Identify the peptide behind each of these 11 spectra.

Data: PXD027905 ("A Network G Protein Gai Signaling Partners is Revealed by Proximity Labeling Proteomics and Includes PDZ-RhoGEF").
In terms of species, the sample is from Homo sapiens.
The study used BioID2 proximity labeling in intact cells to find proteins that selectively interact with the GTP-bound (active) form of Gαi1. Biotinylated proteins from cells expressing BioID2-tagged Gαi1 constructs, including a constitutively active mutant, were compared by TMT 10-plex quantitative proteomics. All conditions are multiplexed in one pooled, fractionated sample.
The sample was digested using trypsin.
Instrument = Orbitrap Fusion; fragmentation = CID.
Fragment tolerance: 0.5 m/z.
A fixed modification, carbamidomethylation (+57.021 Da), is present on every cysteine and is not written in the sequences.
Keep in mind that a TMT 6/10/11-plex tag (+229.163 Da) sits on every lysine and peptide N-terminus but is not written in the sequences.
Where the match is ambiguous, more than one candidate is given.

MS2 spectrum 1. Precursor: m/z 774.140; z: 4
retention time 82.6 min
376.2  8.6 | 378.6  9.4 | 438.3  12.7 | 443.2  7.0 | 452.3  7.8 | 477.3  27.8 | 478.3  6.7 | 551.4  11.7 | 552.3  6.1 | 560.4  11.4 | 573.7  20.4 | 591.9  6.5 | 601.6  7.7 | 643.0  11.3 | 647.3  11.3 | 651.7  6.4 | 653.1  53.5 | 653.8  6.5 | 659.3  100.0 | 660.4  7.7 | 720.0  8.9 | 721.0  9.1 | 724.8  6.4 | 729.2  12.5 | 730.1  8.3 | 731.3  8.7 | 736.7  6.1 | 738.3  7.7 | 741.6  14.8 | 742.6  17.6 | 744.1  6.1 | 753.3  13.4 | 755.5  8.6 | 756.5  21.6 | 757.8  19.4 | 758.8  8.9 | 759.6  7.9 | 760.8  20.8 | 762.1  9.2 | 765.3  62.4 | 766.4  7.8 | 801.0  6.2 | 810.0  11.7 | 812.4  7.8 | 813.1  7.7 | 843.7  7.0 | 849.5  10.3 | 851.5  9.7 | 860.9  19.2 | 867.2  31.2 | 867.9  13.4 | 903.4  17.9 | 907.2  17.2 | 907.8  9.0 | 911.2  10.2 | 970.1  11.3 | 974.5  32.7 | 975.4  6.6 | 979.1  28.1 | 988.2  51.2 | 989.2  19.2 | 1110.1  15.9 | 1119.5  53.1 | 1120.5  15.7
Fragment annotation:
y1	376.2
y2	477.3
y6^2	438.3
y13^2	810.0
y14^2	860.9
y15^2	911.2
y17^2	988.2
y19^3	731.3
y21^3	812.4
b5	659.3
b6	756.5
b7	903.4
b9	1119.5
b17^2	974.5
b20^2	1110.1
y13-H2O^2	801.0
y17-H2O^2	979.1
y2 M+1	478.3
b5 M+1	660.4
b9 M+1	1120.5
Interpretation: GEGDAPFSEPGTTSTQRPSSPETATK [0.99]
Modified residues: only the fixed ones
Matched intensity: 45%
Bond coverage: 11 of 25
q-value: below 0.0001

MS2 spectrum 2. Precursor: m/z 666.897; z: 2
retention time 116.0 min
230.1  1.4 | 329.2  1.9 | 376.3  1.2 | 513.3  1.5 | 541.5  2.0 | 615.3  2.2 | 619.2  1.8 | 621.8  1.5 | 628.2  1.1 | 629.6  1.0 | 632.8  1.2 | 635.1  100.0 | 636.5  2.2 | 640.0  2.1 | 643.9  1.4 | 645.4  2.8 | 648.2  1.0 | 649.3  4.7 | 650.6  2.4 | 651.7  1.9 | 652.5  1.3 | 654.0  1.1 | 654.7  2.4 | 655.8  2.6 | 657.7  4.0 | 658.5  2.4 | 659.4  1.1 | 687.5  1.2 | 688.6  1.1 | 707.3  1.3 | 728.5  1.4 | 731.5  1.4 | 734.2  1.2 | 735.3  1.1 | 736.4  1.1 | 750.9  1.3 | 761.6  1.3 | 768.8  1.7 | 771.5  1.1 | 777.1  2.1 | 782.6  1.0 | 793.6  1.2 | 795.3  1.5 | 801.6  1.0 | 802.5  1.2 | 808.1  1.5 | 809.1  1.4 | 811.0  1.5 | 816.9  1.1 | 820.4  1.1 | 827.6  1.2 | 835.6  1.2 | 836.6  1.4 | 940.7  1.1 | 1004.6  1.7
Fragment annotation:
y6	645.4
Interpretation: VLVM[Oxidation]LAAQSR [0.90]
Modified residues: oxidation on M4
Matched intensity: 1%
Bond coverage: 1 of 9
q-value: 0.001

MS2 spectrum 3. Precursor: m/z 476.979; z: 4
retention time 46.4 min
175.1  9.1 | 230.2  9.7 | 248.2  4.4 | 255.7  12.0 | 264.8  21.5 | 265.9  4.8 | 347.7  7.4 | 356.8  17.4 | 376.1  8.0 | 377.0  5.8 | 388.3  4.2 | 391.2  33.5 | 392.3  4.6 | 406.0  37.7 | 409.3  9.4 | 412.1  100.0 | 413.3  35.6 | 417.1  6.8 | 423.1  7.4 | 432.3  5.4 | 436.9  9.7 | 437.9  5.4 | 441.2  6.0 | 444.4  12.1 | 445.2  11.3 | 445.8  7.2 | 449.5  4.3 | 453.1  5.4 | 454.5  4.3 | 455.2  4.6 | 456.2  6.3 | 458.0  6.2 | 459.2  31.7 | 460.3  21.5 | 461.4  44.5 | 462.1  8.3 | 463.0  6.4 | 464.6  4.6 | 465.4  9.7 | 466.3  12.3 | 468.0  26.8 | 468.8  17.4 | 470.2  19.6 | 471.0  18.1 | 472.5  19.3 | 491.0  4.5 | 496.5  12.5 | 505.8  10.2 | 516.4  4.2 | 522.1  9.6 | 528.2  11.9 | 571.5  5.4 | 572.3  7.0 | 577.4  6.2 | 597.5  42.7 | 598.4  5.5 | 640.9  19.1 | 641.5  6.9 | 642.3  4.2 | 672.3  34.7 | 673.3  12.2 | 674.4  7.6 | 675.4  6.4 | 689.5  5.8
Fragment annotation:
y1	175.1
y3	391.2
y4	528.2
y4^2	264.8
y6^2	356.8
y10^3	412.1
b4	672.3
b8^2	597.5
b9^2	640.9
b10^2	689.5
b11^3	505.8
a2	432.3
parent-H2O^4	472.5
y3 M+1	392.3
b4 M+1	673.3
Interpretation: ETPDSYRDSPHSER [0.99]
Modified residues: only the fixed ones
Matched intensity: 39%
Bond coverage: 6 of 13
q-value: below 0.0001

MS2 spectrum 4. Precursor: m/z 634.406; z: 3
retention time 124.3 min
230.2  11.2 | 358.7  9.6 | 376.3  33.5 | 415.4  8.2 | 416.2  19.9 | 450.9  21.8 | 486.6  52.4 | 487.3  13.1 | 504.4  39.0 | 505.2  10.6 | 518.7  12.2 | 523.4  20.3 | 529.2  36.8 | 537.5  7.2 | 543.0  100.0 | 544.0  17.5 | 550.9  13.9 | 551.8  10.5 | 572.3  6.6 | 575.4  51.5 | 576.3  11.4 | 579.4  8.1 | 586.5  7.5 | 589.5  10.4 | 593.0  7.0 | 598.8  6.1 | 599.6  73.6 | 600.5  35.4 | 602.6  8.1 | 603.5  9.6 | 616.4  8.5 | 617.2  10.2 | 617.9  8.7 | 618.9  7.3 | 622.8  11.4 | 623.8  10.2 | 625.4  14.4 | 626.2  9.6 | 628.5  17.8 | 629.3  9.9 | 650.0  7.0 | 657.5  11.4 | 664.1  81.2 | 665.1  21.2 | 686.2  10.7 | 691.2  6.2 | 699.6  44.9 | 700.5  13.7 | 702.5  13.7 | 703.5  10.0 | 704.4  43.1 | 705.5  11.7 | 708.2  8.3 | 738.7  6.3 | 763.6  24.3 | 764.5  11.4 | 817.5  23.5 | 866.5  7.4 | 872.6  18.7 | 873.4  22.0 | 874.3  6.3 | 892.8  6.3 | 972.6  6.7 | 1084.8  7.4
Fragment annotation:
y1	376.3
y2	504.4
y3	575.4
y4	704.4
y5	817.5
b3^2	415.4
b4^2	450.9
b5^2	486.6
b6	1084.8
b6^2	543.0
b7^2	599.6
b8^2	664.1
b9^2	699.6
b10^2	763.6
a4	872.6
parent-H2O^3	628.5
y2 M+1	505.2
y3 M+1	576.3
y4 M+1	705.5
Interpretation: KELAALLEAQK [0.99]
Modified residues: only the fixed ones
Matched intensity: 56%
Bond coverage: 8 of 10
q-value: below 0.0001

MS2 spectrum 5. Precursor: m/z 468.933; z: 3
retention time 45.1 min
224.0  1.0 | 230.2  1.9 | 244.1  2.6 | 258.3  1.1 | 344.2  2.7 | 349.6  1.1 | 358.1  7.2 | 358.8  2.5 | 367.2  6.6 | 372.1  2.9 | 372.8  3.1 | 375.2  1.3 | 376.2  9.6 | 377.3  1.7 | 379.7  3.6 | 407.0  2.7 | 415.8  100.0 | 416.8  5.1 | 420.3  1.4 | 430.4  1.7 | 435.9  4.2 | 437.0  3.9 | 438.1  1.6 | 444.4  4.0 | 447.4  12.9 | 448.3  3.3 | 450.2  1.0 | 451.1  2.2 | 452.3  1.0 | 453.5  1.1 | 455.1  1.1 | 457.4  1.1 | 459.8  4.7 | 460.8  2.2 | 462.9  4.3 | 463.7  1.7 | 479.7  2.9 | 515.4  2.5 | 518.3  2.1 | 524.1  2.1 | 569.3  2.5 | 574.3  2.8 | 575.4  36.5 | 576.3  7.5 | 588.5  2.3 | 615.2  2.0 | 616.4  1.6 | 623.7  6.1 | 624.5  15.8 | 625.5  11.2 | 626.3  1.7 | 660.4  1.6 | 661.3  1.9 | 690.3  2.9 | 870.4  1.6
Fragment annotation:
y1	376.2
y2	447.4
y3	518.3
y4	575.4
y5	690.3
b5^2	415.8
b6^2	444.4
b7^2	479.7
b3-NH3	569.3
y1 M+1	377.3
y2 M+1	448.3
y4 M+1	576.3
Interpretation: REAEDGAAK [0.99]
Modified residues: only the fixed ones
Matched intensity: 59%
Bond coverage: 5 of 8
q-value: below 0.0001

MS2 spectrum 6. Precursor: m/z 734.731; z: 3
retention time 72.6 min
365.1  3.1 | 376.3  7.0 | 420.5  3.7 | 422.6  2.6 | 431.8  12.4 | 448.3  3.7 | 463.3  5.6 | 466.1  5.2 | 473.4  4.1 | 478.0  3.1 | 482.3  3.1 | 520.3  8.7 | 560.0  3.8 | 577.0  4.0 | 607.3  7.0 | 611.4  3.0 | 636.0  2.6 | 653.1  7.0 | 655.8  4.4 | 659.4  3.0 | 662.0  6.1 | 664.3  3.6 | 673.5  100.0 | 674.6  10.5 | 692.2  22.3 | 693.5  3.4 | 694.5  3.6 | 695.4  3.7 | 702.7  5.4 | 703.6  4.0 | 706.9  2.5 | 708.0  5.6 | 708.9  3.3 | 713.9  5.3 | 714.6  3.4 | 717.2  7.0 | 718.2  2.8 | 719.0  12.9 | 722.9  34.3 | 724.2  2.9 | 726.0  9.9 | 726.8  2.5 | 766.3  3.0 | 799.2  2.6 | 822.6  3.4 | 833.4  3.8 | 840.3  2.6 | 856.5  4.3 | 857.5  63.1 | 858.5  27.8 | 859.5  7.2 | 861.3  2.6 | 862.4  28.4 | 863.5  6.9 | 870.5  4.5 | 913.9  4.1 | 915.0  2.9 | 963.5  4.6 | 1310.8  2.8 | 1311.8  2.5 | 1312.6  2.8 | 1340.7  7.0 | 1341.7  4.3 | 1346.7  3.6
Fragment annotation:
y1	376.3
y2	463.3
y3	520.3
y4	607.3
y5	694.5
y7	862.4
y7^2	431.8
y8	963.5
y8^2	482.3
y12^2	673.5
b6	857.5
b11	1340.7
b16^2	870.5
b6 M+1	858.5
y7 M+1	863.5
b11 M+1	1341.7
Interpretation: SIQNGQPPTSTPASSGSK [0.99]
Modified residues: only the fixed ones
Matched intensity: 54%
Bond coverage: 8 of 17
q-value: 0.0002

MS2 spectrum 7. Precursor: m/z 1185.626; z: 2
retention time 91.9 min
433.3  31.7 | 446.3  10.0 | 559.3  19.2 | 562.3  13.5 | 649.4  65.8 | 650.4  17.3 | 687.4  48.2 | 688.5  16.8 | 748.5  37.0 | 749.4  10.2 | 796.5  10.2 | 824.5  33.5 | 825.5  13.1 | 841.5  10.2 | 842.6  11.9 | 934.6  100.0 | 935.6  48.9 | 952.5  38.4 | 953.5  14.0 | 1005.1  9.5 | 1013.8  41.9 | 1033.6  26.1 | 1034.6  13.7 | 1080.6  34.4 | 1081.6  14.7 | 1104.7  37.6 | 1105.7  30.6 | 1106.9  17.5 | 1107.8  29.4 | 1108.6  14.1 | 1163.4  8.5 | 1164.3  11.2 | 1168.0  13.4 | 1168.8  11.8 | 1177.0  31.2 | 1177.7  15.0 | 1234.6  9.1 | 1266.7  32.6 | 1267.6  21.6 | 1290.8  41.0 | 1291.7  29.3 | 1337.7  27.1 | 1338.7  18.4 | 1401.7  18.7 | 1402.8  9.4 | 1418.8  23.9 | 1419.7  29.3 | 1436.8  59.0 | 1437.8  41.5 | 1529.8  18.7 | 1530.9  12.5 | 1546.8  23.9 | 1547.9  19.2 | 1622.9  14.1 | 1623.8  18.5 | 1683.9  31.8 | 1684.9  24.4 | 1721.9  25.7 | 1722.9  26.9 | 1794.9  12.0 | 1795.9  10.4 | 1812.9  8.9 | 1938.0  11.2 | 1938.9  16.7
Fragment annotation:
y2	433.3
y3	562.3
y4	649.4
y5	748.5
y6	934.6
y7	1033.6
y8	1104.7
y10	1290.8
y11	1418.8
y12	1546.8
y13	1683.9
y13^2	842.6
y16^2	1013.8
b2	446.3
b3	559.3
b4	687.4
b5	824.5
b6	952.5
b7	1080.6
b9	1266.7
b10	1337.7
b11	1436.8
b12	1622.9
b13	1721.9
b15	1938.0
y11-NH3	1401.7
y12-NH3	1529.8
y14-NH3	1794.9
b11-NH3	1419.7
a5	796.5
parent-H2O^2	1177.0
y4 M+1	650.4
b4 M+1	688.5
y5 M+1	749.4
b5 M+1	825.5
y6 M+1	935.6
b6 M+1	953.5
y7 M+1	1034.6
b7 M+1	1081.6
y8 M+1	1105.7
b9 M+1	1267.6
y10 M+1	1291.7
b10 M+1	1338.7
y11-NH3 M+1	1402.8
b11 M+1	1437.8
y12-NH3 M+1	1530.9
y12 M+1	1547.9
y13 M+1	1684.9
b13 M+1	1722.9
y14-NH3 M+1	1795.9
b15 M+1	1938.9
Interpretation: DTIQHQQGEAVWVSEGK [0.99]
Modified residues: only the fixed ones
Matched intensity: 89%
Bond coverage: 14 of 16
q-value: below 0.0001

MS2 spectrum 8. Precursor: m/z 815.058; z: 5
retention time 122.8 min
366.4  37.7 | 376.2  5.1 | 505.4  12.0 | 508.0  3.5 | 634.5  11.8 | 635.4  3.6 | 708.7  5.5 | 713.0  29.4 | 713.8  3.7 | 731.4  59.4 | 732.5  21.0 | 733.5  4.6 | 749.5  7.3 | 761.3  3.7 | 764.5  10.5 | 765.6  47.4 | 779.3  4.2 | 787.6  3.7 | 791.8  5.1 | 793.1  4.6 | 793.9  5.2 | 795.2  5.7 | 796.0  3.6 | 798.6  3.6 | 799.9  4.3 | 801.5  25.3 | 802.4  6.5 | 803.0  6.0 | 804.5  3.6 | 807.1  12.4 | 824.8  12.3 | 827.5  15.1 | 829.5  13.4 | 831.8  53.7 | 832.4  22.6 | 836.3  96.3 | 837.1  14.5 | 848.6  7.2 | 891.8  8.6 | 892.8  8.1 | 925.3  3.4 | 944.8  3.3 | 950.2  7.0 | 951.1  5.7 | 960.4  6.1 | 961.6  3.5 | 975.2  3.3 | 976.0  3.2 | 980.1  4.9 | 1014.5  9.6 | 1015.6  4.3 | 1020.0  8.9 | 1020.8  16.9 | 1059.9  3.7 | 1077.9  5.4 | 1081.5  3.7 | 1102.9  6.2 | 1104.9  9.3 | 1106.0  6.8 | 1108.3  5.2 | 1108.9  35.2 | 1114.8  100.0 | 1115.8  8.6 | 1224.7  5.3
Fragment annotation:
y1	376.2
y2	505.4
y3	634.5
y4	731.4
y4^2	366.4
y7	1014.5
y9	1224.7
y12^2	891.8
y18^3	801.5
b5	749.5
b12^2	836.3
b18^3	764.5
b16^2 or b23^3	1020.0
y3 M+1	635.4
y4 M+1	732.5
y7 M+1	1015.6
Interpretation: MSSTIFSTGGKDPLSANHSLKPLPSVPEEK [0.90]
Modified residues: only the fixed ones
Matched intensity: 37%
Bond coverage: 9 of 29
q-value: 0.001

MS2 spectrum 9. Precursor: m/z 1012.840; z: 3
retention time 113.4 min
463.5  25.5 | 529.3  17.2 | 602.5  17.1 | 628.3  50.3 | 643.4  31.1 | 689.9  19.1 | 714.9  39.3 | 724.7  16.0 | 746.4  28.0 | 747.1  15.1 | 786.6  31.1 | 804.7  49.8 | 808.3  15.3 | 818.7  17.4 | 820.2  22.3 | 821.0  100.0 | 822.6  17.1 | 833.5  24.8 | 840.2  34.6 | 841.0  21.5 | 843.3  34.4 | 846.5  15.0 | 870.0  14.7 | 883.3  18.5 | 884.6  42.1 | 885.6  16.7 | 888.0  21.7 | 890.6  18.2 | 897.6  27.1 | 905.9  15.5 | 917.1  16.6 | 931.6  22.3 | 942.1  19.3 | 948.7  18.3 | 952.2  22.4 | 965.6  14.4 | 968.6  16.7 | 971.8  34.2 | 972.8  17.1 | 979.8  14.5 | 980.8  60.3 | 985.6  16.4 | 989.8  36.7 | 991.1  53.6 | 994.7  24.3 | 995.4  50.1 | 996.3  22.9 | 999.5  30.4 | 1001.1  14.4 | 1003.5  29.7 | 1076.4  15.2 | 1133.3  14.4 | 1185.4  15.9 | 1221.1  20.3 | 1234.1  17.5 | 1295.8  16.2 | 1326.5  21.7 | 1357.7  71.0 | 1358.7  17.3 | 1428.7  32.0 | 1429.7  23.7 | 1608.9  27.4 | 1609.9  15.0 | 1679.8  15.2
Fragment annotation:
y4	529.3
y5	643.4
y7	843.3
y13	1357.7
y14	1428.7
y14^2	714.9
y16^2	821.0
b5	833.5
b13	1608.9
b13^2	804.7
b14	1679.8
b14^2	840.2
b21^2	1133.3
y13 M+1	1358.7
y14 M+1	1429.7
b13 M+1	1609.9
Interpretation: EM[Oxidation]TLLSSQSSSLVAPSGSVSAENPEQR [0.90]
Modified residues: oxidation on M2
Matched intensity: 33%
Bond coverage: 8 of 26
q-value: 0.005

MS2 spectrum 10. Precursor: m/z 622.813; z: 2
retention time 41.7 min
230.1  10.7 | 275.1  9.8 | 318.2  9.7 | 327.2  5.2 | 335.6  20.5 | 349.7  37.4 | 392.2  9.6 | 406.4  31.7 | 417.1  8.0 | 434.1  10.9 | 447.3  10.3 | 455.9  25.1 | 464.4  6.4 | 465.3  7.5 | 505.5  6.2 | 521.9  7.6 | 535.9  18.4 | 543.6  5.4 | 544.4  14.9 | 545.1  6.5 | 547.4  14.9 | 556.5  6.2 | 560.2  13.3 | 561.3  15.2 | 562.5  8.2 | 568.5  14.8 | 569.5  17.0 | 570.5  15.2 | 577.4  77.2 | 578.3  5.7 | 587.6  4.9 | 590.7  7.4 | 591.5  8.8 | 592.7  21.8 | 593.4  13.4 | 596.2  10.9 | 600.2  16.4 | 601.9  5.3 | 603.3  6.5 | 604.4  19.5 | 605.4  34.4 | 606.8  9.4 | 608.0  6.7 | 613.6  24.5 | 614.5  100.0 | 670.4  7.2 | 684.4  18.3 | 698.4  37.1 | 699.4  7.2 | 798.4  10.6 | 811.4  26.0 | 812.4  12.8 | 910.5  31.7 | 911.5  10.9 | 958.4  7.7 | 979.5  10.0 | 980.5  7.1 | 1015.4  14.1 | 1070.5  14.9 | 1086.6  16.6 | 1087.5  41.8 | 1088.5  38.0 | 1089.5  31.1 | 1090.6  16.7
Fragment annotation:
y4	547.4
y5	684.4
y6	798.4
y7	958.4
b2	447.3
b3	561.3
b4	698.4
b4^2	349.7
b5	811.4
b5^2	406.4
b6	910.5
b6^2	455.9
b7	1070.5
b7^2	535.9
y2-NH3	318.2
y3-NH3	417.1
b3-NH3	544.4
a4	670.4
b4 M+1	699.4
b5 M+1	812.4
b6 M+1	911.5
Interpretation: GCNHLVCR [0.99]
Modified residues: only the fixed ones
Matched intensity: 34%
Bond coverage: 7 of 7
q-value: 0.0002

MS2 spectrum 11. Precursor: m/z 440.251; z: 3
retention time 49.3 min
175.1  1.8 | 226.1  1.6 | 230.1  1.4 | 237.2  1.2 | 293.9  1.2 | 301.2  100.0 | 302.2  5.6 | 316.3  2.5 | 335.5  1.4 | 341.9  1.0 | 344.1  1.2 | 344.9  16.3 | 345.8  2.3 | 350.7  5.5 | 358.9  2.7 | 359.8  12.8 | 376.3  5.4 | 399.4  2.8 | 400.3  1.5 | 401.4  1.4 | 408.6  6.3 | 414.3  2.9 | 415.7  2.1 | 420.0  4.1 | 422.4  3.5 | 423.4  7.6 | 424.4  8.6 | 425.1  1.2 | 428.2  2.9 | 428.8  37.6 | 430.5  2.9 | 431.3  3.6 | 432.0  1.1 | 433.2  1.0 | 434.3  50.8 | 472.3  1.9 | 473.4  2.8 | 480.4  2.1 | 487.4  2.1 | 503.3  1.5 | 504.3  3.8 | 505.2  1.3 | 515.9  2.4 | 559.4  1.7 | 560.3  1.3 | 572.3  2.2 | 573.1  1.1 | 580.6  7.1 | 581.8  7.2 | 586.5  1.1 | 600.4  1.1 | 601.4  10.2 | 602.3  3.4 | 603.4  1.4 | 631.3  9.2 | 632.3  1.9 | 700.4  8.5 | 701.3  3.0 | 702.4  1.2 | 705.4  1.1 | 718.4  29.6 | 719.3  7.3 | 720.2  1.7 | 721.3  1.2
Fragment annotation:
y1	376.3
y2	504.3
y3	601.4
y3^2	301.2
y4^2	344.9
b4	631.3
b4^2	316.3
b5	718.4
b5^2	359.8
b5-H2O	700.4
parent-H2O^3	434.3
y2 M+1	505.2
y3 M+1	602.3
b4 M+1	632.3
b5 M+1	719.3
Interpretation: DTGQSPQK [0.99]
Modified residues: only the fixed ones
Matched intensity: 62%
Bond coverage: 4 of 7
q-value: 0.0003